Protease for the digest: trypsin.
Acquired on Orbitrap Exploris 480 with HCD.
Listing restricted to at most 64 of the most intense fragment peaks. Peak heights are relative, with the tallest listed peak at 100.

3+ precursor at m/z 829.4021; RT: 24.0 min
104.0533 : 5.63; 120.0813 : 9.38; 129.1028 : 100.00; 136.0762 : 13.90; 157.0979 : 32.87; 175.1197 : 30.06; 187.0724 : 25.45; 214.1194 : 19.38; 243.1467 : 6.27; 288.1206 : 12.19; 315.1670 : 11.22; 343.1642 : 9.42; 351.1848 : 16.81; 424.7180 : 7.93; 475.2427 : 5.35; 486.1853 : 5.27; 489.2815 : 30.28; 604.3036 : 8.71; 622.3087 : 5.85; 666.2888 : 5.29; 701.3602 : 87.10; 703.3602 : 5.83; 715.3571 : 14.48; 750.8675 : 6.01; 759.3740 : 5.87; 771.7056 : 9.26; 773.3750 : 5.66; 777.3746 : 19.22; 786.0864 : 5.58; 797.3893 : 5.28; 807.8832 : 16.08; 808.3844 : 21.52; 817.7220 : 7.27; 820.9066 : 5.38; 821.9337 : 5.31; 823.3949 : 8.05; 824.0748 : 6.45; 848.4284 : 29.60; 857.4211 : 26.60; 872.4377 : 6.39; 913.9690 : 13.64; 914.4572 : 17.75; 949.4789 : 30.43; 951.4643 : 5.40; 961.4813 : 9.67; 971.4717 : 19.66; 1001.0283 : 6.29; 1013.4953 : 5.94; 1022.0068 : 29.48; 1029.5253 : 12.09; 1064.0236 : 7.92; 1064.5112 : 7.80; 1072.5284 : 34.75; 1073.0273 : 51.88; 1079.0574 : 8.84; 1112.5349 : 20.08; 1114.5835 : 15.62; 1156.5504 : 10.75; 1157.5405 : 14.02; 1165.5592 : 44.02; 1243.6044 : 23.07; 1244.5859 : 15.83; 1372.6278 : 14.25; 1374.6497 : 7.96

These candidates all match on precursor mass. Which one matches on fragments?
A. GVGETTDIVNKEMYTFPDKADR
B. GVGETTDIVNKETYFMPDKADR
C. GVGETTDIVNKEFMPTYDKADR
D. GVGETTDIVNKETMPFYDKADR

A, namely GVGETTDIVNKEMYTFPDKADR.

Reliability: 99%
Fragment matches: 104.0533 imm M, 120.0813 imm F, 129.1028 a2, 136.0762 imm Y, 157.0979 b2, 175.1197 y1, 187.0724 int. GE, 214.1194 b3, 243.1467 int. NK, 288.1206 int. GET, 315.1670 a4, 343.1642 b4, 351.1848 y6 2+, 424.7180 y7 2+, 475.2427 y8 2+, 489.2815 y4, 604.3036 y5, 622.3087 b12 2+, 701.3602 y6, 750.8675 y12 2+, 773.3750 b8, 777.3746 y20 3+, 807.8832 y13 2+, 808.3844 y13 2+ 13C, 823.3949 precursor-H2O 3+, 848.4284 y7, 857.4211 y14 2+, 872.4377 b9, 913.9690 y15 2+, 949.4789 y8, 971.4717 y16 2+, 1013.4953 y17-NH3 2+, 1022.0068 y17 2+, 1064.0236 y18-NH3 2+, 1072.5284 y18 2+, 1073.0273 y18 2+ 13C, 1112.5349 y9, 1114.5835 b11, 1156.5504 b21 2+, 1165.5592 y20 2+, 1243.6044 b12, 1372.6278 y11, 1374.6497 b13